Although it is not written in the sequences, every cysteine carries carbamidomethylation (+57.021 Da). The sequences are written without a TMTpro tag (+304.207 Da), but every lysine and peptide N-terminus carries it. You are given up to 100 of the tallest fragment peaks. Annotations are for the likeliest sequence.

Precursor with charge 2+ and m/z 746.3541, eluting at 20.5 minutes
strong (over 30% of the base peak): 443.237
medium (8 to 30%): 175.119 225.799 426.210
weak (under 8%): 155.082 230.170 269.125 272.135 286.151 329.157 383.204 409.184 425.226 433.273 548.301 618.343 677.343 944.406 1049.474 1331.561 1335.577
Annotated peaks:
  175.119 y1+
  443.237 y4+
  944.406 y9+
  433.273 b1+
  548.301 b2+
  677.343 b3+
  1049.474 b7+
  272.135 y2-NH3+
  329.157 y3-NH3+
  425.226 y4-H2O+
  426.210 y4-NH3+
  155.082 internal PG
  269.125 internal PGN
Top candidate: QDEAEGDPGNR
Conf.: confident, 99%
Alternative assignments: none close
Calculated monoisotopic mass: 1490.6922 Da
Precursor error: +1.0 ppm
Backbone bonds with an ion: 5 of 10
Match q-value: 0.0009
Neutral mass: 1490.694 Da
Order not fixed by the main ion series: A4-D7, P8-N10

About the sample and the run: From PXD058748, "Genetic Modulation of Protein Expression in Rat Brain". Organism: Rattus norvegicus. Sample details: material: whole brain. Proteins were subjected to digestion with trypsin. How were the spectra acquired? On Orbitrap Fusion, using HCD.